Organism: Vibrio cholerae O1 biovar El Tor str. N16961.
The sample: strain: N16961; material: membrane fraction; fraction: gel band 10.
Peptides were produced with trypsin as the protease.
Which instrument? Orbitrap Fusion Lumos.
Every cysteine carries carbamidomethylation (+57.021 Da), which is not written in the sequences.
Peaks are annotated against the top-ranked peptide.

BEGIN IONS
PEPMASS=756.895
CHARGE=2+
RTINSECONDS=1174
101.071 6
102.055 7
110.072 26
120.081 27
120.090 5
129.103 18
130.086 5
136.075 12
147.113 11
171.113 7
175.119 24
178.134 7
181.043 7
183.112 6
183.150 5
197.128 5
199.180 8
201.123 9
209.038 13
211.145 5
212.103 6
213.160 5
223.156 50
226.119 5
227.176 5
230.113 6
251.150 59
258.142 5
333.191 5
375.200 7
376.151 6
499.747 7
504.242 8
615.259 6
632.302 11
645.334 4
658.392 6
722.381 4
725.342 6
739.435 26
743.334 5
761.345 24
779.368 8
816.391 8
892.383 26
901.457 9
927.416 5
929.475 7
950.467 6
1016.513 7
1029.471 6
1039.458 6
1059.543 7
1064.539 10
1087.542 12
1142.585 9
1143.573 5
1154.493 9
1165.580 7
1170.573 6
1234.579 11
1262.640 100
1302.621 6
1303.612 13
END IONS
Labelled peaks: imm(E) 102.055 | imm(H) 110.072 | imm(Y) 136.075 | y1 175.119 | a2 223.156 | b2 251.150 | y6 658.392 | b9-H2O 950.467 | y10 1064.539 | y11 1165.580 | y12 1262.640
Rank 1: HLPTGGYEIIAGER
Probability: 90%
Could also be: nothing close
Molecular formula: C67H105N19O21 | Calculated monoisotopic mass: 1511.7732 Da | Organism: Vibrio cholerae | Neutral mass: 1511.775 Da
Likely also present: LGEVHDGASTM[Oxidation]DFMEQEAER [z=3] - b2 171.113 | y3 375.200 | y4 504.242 | y5 632.302 | y6 761.345 | b8 779.368 | y7 892.383 | y8 1039.458